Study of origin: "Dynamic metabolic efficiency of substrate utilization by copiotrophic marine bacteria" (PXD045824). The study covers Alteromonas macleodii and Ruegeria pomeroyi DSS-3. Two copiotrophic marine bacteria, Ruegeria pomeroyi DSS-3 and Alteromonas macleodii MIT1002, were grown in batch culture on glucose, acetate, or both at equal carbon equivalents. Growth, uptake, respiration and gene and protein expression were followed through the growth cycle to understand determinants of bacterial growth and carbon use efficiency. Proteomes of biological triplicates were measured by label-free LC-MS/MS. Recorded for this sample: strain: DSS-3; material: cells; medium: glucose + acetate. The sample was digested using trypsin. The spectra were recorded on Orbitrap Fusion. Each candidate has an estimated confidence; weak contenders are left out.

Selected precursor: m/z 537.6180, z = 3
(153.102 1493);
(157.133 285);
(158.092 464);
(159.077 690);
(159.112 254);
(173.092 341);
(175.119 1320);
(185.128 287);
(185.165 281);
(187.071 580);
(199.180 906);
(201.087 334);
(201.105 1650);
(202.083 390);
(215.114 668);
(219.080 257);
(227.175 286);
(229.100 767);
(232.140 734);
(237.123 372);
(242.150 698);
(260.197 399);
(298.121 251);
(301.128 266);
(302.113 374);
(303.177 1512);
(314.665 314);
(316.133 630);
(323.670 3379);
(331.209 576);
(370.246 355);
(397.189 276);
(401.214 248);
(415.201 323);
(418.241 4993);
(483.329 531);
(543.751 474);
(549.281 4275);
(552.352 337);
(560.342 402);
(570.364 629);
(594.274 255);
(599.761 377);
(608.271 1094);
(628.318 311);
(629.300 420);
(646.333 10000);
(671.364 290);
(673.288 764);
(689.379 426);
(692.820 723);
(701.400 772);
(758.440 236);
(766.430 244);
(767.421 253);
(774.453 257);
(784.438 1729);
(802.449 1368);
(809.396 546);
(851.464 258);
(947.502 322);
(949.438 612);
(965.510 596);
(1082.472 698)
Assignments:
mz,ion
175.12,y1 +R
232.14,y2 +G
331.21,y3 +V
418.24,y4 +S
549.28,y5 +M
646.33,y6 +P
323.67,y6^2+
809.40,y7 +Y
370.25,b3 +KLQ
483.33,b4 +L
570.36,b5 +S
701.40,b6 +M
802.45,b7 +T
965.51,b8 +Y
158.09,y1-NH3
215.11,y2-NH3
401.21,y4-NH3
628.32,y6-H2O
314.67,y6-H2O^2+
552.35,b5-H2O
784.44,b7-H2O
947.50,b8-H2O
774.45,a7
201.11,int. PM-CO
219.08,int. SM
229.10,int. PM
242.15,int. LQ
298.12,int. PMS-H2O
316.13,int. PMS
415.20,int. PMSV
First choice: KLQLSMTYPMSVGR 99%
Modifications: none
Theoretical neutral mass: 1609.8320 Da
From protein: Alkyl hydroperoxide reductase C (SPO3383, Q5LN29)
Neutral mass: 1609.832 Da
Order not fixed by the main ion series: K1-Q3